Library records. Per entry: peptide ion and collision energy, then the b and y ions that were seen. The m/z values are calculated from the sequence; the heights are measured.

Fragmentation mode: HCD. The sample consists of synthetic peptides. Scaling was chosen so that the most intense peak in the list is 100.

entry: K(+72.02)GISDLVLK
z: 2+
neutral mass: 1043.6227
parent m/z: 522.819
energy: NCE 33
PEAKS
> 147.11 ... 53 = y1
> 258.14 ... 53 = b2
> 260.20 ... 57 = y2
> 359.27 ... 16 = y3
> 371.23 ... 44 = b3
> 458.26 ... 11 = b4
> 472.35 ... 17 = y4
> 573.29 ... 14 = b5
> 587.38 ... 12 = y5
> 674.41 ... 64 = y6
> 686.37 ... 13 = b6
> 785.44 ... 8 = b7
> 787.49 ... 41 = y7
> 844.51 ... 100 = y8
> 898.52 ... 1 = b8
//

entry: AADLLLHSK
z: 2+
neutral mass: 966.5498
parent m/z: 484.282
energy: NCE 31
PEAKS
> 143.08 ... 9 = b2
> 147.11 ... 19 = y1
> 234.14 ... 4 = y2
> 258.11 ... 10 = b3
> 299.19 ... 1 = y5++
> 355.73 ... 1 = y6++
> 371.20 ... 8 = y3
> 411.23 ... 2 = b8++
> 413.25 ... 3 = y7++
> 448.76 ... 2 = y8++
> 484.29 ... 100 = y4
> 597.36 ... 6 = b6
> 597.37 ... 6 = y5
> 710.46 ... 3 = y6
> 734.42 ... 1 = b7
> 825.48 ... 9 = y7
> 896.52 ... 1 = y8
//

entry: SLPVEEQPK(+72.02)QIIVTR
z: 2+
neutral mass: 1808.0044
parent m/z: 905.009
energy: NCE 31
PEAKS
> 175.12 ... 11 = y1
> 201.12 ... 8 = b2
> 276.17 ... 12 = y2
> 298.18 ... 18 = b3
> 375.24 ... 18 = y3
> 397.24 ... 3 = b4
> 465.29 ... 1 = y7++
> 488.32 ... 13 = y4
> 513.82 ... 9 = y8++
> 526.29 ... 2 = b5
> 601.40 ... 7 = y5
> 655.33 ... 1 = b6
> 661.35 ... 1 = b11++
> 706.89 ... 1 = y11++
> 729.46 ... 8 = y6
> 767.43 ... 1 = b13++
> 783.39 ... 1 = b7
> 804.95 ... 31 = y13++
> 861.49 ... 1 = y14++
> 880.44 ... 1 = b8
> 929.58 ... 6 = y7
> 1026.63 ... 100 = y8
> 1154.69 ... 27 = y9
> 1208.62 ... 1 = b10
> 1283.73 ... 24 = y10
> 1412.77 ... 24 = y11
> 1434.78 ... 1 = b12
> 1511.84 ... 3 = y12
> 1608.90 ... 5 = y13
//

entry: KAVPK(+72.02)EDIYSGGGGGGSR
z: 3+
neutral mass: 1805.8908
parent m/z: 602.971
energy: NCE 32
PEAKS
> 175.12 ... 17 = y1
> 188.60 ... 1 = y4++
> 200.14 ... 100 = b2
> 217.11 ... 1 = y5++
> 245.62 ... 3 = y6++
> 262.15 ... 1 = y2
> 298.69 ... 2 = b5++
> 299.21 ... 29 = b3
> 302.64 ... 1 = y8++
> 346.16 ... 4 = y9++
> 376.19 ... 7 = y4
> 420.73 ... 1 = b7++
> 427.69 ... 4 = y10++
> 433.22 ... 11 = y5
> 490.24 ... 7 = y6
> 547.26 ... 24 = y7
> 558.80 ... 3 = b9++
> 596.38 ... 1 = b5
> 604.28 ... 40 = y8
> 606.27 ... 2 = y13++
> 630.83 ... 1 = b11++
> 691.31 ... 38 = y9
> 706.33 ... 2 = y14++
> 725.42 ... 1 = b6
> 754.85 ... 1 = y15++
> 804.39 ... 1 = y16++
> 840.45 ... 15 = b7
> 854.38 ... 13 = y10
> 953.53 ... 28 = b8
> 967.46 ... 1 = y11
> 1082.49 ... 2 = y12
> 1116.59 ... 3 = b9
> 1203.63 ... 1 = b10
> 1260.65 ... 1 = b11
//

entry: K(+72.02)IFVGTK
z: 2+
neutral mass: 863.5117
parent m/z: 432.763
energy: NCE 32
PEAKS
> 147.11 ... 26 = y1
> 202.63 ... 1 = y4++
> 248.16 ... 9 = y2
> 276.16 ... 1 = y5++
> 305.18 ... 44 = y3
> 314.21 ... 18 = b2
> 359.71 ... 1 = b6++
> 404.25 ... 21 = y4
> 461.28 ... 10 = b3
> 551.32 ... 100 = y5
> 560.34 ... 1 = b4
> 617.37 ... 1 = b5
> 664.40 ... 32 = y6
> 718.41 ... 1 = b6
//

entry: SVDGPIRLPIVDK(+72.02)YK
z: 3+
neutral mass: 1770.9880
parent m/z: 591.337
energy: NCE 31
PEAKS
> 147.11 ... 31 = y1
> 187.11 ... 55 = b2
> 302.13 ... 15 = b3
> 310.18 ... 12 = y2
> 359.16 ... 2 = b4
> 362.70 ... 1 = y5++
> 419.24 ... 3 = y6++
> 468.27 ... 5 = b9++
> 510.29 ... 20 = y3
> 524.31 ... 5 = y8++
> 524.81 ... 1 = b10++
> 574.35 ... 5 = b11++
> 602.36 ... 5 = y9++
> 625.32 ... 13 = y4
> 658.90 ... 3 = y10++
> 707.43 ... 15 = y11++
> 724.39 ... 13 = y5
> 725.39 ... 15 = b7
> 735.94 ... 71 = y12++
> 793.45 ... 100 = y13++
> 837.47 ... 3 = y6
> 838.48 ... 2 = b8
> 842.99 ... 1 = y14++
> 934.52 ... 5 = y7
> 935.53 ... 1 = b9
> 1048.61 ... 3 = b10
//